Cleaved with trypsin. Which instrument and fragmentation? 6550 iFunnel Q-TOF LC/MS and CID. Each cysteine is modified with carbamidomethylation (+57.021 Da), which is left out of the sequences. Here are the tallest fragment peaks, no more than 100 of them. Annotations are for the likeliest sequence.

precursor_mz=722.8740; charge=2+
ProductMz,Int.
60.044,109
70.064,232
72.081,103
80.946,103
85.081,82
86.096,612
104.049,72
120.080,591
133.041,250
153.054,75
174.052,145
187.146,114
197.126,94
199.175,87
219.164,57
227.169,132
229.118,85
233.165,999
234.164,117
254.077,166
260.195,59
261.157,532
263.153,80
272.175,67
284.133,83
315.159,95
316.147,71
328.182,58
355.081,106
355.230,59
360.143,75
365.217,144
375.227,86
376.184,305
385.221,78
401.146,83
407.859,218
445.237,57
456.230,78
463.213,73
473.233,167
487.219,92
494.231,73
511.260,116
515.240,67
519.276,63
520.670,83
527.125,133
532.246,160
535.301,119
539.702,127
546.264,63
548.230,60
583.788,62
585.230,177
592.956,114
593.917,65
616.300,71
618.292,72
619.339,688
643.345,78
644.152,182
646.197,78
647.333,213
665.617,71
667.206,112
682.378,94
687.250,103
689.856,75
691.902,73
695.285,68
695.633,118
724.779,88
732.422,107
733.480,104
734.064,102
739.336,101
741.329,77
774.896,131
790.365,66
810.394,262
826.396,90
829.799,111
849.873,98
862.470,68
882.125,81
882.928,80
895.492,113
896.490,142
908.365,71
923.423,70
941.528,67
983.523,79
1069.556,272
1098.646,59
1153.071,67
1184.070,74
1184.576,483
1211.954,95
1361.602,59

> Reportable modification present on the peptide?
No, none to report.

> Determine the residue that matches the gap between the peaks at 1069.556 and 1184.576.
Difference 115.020, in line with aspartate (D) (residue mass 115.027).

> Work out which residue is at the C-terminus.
Lysine, K.

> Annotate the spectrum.
y2 +IK 260.195
y3 +D 375.227
y5 +PF 619.339
y6 +L 732.422
y7 +Y 895.492
y9 +SS 1069.556
y10 +D 1184.576
b2 +FI 261.157
b3 +D 376.184
b4 +S 463.213
b7 +SYL 826.396
y10-H2O^2 583.788
b5-H2O 532.246
a2 233.165
IDS internal 316.147
LPFD internal 473.233
imm S 60.044
imm P 70.064
imm L/I 86.096
imm F 120.080

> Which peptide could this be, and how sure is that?
FIDSSYLPFDIK
Confidence: almost certain, 99%

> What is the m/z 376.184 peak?
The ion b3 gives the peak at m/z 376.184; it corresponds to the first 3 residues (FID), charge 1+.

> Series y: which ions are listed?
y2, y3, y5, y6, y7, y9 and y10.